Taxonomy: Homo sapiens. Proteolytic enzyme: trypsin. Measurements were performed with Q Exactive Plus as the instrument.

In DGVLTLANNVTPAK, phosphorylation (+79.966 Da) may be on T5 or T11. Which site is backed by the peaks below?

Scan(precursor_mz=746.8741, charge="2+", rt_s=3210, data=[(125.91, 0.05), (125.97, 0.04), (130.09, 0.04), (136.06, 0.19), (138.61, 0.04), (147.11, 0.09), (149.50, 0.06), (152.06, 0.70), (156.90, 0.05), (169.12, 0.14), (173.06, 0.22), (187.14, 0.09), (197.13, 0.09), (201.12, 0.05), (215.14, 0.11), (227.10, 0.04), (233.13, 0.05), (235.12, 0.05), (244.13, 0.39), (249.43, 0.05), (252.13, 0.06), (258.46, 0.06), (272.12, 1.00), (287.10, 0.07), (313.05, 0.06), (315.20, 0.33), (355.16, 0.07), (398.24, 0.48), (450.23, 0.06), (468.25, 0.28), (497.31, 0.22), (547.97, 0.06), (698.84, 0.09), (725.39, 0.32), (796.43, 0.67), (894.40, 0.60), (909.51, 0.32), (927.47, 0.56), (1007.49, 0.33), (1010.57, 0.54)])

The answer is T11, corresponding to DGVLTLANNVT(ph)PAK. Supporting ion data: y8+ at 894.40 and y9+ at 1007.49. Fit: T11, not T5.

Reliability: 0.99
Peak annotations:
y1-NH3+ 130.09
y1+ 147.11
b2+ 173.06
int. LT-CO 187.14
int. LT-H2O 197.13
y2-NH3+ 201.12
int. LT 215.14
a3+ 244.13
b3+ 272.12
y3+ 315.20
y4-H3PO4+ 398.24
b5-H2O+ 468.25
y5-H3PO4+ 497.31
y7-H3PO4+ 725.39
y8-H3PO4+ 796.43
y8+ 894.40
y9-H3PO4+ 909.51
y9+ 1007.49
y10-H3PO4+ 1010.57